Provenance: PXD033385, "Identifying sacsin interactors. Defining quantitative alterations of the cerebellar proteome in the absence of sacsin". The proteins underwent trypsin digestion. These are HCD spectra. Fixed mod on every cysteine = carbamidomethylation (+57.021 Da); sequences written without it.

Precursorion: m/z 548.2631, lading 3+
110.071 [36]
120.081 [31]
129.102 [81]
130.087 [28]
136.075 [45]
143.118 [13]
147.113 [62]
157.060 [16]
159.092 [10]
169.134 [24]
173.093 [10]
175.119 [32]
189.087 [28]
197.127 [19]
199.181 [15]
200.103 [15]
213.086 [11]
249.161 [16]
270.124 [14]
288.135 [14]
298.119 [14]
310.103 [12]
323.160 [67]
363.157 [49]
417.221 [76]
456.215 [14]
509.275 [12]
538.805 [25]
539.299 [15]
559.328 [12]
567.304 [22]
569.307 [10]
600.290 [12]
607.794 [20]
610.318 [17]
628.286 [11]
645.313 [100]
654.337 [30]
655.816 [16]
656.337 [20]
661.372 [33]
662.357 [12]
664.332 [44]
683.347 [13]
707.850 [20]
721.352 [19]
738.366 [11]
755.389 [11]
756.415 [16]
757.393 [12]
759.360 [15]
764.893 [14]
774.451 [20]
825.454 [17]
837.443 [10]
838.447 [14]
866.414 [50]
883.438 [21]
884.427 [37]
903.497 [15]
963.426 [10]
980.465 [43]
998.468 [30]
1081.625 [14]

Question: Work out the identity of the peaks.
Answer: {"Imm-W": 159.092, "y1": 175.119, "int. PD": 213.086, "a2": 288.135, "b2-H2O": 298.119, "y5(2+)": 323.160, "y3": 417.221, "b4-H2O": 567.304, "y10(2+)": 607.794, "y5-NH3": 628.286, "y5": 645.313, "b5-H2O": 654.337, "y11-NH3(2+)": 655.816, "y11(2+)": 664.332, "y6": 759.360, "b7-H2O": 866.414, "b7": 884.427, "b8-H2O": 980.465, "b8": 998.468}

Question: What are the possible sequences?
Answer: EWLRSPDNPMNQR, 0.99

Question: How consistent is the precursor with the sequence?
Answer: Calc. m/z 548.2633, error -0.4 ppm.